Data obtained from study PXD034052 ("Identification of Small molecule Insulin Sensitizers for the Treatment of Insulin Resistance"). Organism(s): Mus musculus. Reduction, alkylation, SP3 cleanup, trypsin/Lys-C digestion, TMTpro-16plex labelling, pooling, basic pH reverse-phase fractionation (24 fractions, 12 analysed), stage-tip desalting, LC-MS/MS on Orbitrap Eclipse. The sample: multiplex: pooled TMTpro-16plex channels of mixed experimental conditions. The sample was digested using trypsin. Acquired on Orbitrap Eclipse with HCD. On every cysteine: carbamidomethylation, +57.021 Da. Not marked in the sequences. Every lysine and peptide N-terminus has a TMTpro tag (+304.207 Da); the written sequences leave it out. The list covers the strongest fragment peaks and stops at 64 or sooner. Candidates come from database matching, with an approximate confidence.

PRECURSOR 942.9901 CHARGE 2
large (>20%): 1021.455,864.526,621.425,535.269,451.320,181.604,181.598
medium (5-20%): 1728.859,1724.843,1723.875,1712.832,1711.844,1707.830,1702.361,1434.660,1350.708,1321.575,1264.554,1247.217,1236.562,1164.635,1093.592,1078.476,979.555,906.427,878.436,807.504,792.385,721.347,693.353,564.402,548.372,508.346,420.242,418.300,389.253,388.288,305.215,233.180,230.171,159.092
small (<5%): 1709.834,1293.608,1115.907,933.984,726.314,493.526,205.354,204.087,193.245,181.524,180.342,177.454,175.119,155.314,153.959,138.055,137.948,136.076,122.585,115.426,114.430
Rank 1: DDWANDGWGLK, 99%
Modifications: only the fixed ones | Explained intensity: 53% | Backbone bonds with an ion: 10 of 10 | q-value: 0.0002 | From protein: Calnexin (Canx, P35564) | Observed mass: 1883.966 Da | Peptide ends: one end was not made by the enzyme
Fragment annotation:
- immonium W, 159.092
- tag ion, 305.215
- b1, 420.242
- y1, 451.320
- b2, 535.269
- y2, 564.402
- y3, 621.425
- a3, 693.353
- b3, 721.347
- b4, 792.385
- y4, 807.504
- y5, 864.526
- a5, 878.436
- b5, 906.427
- parent-18^2+, 933.984
- y6, 979.555
- b6, 1021.455
- b7, 1078.476
- y7, 1093.592
- y8, 1164.635
- a8, 1236.562
- b8, 1264.554
- b9, 1321.575
- y9, 1350.708
- b10, 1434.660